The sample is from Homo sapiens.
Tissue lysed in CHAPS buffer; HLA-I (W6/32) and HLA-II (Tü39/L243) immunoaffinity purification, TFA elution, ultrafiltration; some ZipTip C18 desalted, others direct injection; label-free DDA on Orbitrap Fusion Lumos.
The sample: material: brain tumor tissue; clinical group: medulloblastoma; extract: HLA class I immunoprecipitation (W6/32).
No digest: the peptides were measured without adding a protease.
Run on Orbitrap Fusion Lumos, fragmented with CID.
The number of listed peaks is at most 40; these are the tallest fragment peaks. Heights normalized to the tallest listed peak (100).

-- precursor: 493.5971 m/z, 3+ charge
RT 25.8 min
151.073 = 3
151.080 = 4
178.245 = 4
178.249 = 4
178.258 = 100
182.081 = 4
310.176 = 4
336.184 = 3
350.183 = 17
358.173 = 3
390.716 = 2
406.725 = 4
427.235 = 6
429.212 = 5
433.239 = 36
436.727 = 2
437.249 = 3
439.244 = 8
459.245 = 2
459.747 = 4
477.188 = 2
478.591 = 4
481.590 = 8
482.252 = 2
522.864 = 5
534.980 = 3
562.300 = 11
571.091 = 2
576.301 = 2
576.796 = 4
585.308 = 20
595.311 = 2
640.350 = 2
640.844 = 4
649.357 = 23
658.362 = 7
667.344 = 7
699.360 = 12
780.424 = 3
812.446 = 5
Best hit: RLYEHIKNDKY - 99%
Elemental formula: C67H103N19O19
Monoisotopic mass: 1477.7678 Da
Explained intensity: 37%
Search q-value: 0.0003
Taxon: Homo sapiens
Measured neutral mass: 1477.769 Da
Order not shown by the fragments: R1-E4, K7-D9
Assigned peaks: y1 = 182.08 | y2 = 310.18 | y5 = 667.34 | y6 = 780.42 | y6 2+ = 390.72 | y7 2+ = 459.25 | b4 = 562.30 | b5 = 699.36 | b5 2+ = 350.18 | b6 = 812.45 | b6 2+ = 406.73 | b9 2+ = 585.31 | b10 2+ = 649.36 | b9-H2O 2+ = 576.30 | b9-NH3 2+ = 576.80 | b10-H2O 2+ = 640.35 | b10-NH3 2+ = 640.84 | internal-KND = 358.17